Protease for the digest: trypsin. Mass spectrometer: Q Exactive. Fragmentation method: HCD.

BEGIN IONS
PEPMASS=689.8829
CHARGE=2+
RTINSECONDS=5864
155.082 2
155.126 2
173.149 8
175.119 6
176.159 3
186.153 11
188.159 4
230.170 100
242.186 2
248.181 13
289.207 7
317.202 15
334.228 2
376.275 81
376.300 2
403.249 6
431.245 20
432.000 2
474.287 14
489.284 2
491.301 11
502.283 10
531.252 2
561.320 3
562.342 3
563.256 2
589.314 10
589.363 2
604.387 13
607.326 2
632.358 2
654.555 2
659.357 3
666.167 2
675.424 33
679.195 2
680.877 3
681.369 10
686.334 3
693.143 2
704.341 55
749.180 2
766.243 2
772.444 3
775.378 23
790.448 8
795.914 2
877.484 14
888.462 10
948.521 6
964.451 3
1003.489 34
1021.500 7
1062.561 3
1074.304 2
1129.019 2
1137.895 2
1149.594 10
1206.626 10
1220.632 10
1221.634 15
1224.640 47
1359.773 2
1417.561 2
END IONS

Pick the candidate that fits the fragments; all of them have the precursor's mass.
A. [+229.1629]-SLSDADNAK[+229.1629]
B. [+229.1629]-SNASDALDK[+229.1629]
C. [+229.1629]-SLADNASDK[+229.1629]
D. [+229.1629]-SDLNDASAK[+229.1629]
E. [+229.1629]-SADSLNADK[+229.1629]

Select B ([+229.1629]-SNASDALDK[+229.1629]). How many b and y ions match? 4 for A, 16 for B, 6 for C, 5 for D and 7 for E.

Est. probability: 0.99
Peaks accounted for:
230.170  intact tag
376.275  y1
704.341  b5
1003.489  b8
675.424  y4
775.378  b6
431.245  b2
317.202  b1
877.484  y6
474.287  a3
604.387  y3
491.301  y2
681.369  precursor-NH3++
888.462  b7
502.283  b3
589.314  b4
790.448  y5
289.207  a1
403.249  a2
948.521  y7
686.334  b5-H2O
680.877  precursor-H2O++
772.444  y5-H2O
1062.561  y8
561.320  a4